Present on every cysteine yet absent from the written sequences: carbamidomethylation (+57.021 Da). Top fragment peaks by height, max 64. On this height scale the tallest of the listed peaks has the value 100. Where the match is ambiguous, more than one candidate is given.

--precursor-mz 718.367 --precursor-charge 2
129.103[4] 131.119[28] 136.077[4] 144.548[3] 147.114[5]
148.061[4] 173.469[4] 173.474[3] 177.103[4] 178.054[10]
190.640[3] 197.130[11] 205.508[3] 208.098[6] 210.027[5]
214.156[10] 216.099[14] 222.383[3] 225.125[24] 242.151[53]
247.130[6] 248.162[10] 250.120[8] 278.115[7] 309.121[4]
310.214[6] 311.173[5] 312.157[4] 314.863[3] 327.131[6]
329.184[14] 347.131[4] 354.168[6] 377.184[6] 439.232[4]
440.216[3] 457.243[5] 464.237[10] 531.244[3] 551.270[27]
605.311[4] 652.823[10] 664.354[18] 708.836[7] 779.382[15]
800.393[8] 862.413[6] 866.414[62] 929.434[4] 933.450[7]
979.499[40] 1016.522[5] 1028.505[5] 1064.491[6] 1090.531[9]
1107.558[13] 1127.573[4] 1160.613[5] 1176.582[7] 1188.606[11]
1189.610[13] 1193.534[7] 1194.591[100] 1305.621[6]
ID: LQSQLSDISSETK
Posterior probability: 99%
Other possibilities: none in contention
Formula: C59H102N16O25
Cleavages seen: 10 of 12
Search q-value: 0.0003
Observed mass: 1434.719 Da
Residues the ladder does not order: L1-Q2, S10-E11
Fragment assignments: 129.10 = y1-H2O; 147.11 = y1; 214.16 = a2; 216.10 = int(QS); 225.13 = b2-NH3; 242.15 = b2; 248.16 = y2; 311.17 = b3-H2O; 312.16 = b3-NH3; 329.18 = b3; 439.23 = b4-H2O; 440.22 = b4-NH3; 457.24 = b4; 464.24 = y4; 551.27 = y5; 652.82 = y12-H2O++; 664.35 = y6; 779.38 = y7; 866.41 = y8; 979.50 = y9; 1090.53 = y10-NH3; 1107.56 = y10; 1176.58 = y11-H2O; 1194.59 = y11; 1305.62 = y12-NH3

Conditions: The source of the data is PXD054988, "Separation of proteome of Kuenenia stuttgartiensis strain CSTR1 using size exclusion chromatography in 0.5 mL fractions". The biological material was derived from Candidatus Kuenenia stuttgartensis. The sample: run type: fraction series; strain: CSTR1; material: cell extract; extract: size exclusion fraction F3 (0.5 mL); fraction: F3. Digestion was done with trypsin. Note that the data were acquired on Orbitrap Fusion with HCD fragmentation.